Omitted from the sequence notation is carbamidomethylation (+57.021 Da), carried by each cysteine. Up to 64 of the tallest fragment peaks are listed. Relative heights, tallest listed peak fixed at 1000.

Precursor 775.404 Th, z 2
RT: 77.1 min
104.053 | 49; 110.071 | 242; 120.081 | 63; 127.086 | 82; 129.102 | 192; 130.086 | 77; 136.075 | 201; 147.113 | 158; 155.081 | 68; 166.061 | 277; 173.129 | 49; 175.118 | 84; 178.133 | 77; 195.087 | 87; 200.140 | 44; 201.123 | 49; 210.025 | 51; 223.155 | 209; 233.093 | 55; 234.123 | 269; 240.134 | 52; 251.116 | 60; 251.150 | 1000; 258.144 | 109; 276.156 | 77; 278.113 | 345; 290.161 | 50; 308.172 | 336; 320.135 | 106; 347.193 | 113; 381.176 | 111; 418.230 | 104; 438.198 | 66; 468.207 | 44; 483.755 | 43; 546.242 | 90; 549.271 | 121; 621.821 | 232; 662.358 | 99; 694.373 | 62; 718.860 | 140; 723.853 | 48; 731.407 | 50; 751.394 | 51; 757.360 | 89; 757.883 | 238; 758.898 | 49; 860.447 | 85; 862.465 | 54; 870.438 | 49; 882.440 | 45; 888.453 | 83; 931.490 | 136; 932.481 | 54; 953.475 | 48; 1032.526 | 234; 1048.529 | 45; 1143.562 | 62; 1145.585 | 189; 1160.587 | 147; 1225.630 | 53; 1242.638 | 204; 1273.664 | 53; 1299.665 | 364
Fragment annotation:
- y1, 147.113
- y2, 276.156
- y3, 347.193
- y4, 418.230
- y5, 549.271
- y6, 662.358
- y8, 862.465
- y10, 1048.529
- y11, 1145.585
- y12, 1242.638
- y12++, 621.821
- y13, 1299.665
- y14++, 718.860
- b2, 251.150
- b3, 308.172
- b9, 888.453
- y1-H2O, 129.102
- y1-NH3, 130.086
- y2-H2O, 258.144
- b3-H2O, 290.161
- b8-H2O, 757.360
- b9-H2O, 870.438
- a2, 223.155
- internal-GP-CO, 127.086
- internal-GP, 155.081
- internal-SI-CO, 173.129
- internal-HG, 195.087
- internal-SI, 201.123
- internal-PPGE, 381.176
- internal-PPGES, 468.207
- Imm-M, 104.053
- Imm-H, 110.071
Rank 1: LHGPPGESIIMAAEK
Assignment confidence: almost certain
Formula: C68H112N18O21S; Theoretical neutral mass: 1548.7970 Da; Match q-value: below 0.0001; Neutral mass: 1548.793 Da

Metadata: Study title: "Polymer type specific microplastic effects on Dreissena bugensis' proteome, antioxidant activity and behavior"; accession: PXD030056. The sample material stems from Dreissena rostriformis bugensis. The sample: material: digestive gland. Protein digestion was performed with trypsin. Spectrometer: Q Exactive HF-X.